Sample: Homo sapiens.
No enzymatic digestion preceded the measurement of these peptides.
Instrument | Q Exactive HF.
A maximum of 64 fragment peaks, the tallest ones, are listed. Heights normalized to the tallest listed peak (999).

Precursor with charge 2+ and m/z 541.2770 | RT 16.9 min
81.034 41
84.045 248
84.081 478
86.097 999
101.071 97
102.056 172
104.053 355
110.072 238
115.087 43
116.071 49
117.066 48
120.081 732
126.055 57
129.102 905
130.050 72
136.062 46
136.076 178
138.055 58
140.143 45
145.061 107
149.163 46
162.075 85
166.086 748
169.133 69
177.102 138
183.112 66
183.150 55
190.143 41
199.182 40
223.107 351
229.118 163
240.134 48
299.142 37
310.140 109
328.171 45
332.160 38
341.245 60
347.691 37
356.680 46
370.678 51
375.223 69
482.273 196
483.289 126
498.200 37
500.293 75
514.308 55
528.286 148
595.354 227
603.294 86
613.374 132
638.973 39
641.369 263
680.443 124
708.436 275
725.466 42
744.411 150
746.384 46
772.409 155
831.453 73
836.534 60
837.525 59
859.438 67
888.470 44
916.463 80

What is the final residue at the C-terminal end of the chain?
F = phenylalanine.

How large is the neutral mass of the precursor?
Computed: 1080.539 Da. Method: (m/z − 1.00728) × 2.

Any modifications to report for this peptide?
No modifications to list.

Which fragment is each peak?
| m/z | ion |
|---|---|
| 166.09 | y1 |
| 223.11 | y2 |
| 310.14 | y3 |
| 528.29 | b5 |
| 641.37 | b6 |
| 772.41 | b7 |
| 859.44 | b8 |
| 916.46 | b9 |
| 500.29 | a5 |
| 613.37 | a6 |
| 744.41 | a7 |
| 831.45 | a8 |
| 888.47 | a9 |
| 117.07 | internal SG-CO |
| 145.06 | internal SG |
| 332.16 | internal LMS |
| 86.10 | imm L/I |
| 104.05 | imm M |
| 120.08 | imm F |

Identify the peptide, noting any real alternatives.
ARNSVLMSGF
ID confidence: 98%
Close rivals: none close

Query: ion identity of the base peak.
m/z 86.097 represents imm L/I, namely the immonium ion of leucine or isoleucine.

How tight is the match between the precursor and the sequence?
Calc. m/z 541.2766, error +0.8 ppm.

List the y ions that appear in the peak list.
y1, y2 and y3.

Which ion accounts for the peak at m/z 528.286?
The signal at m/z 528.286 corresponds to b5, namely the first 5 residues (ARNSV), charge 1+.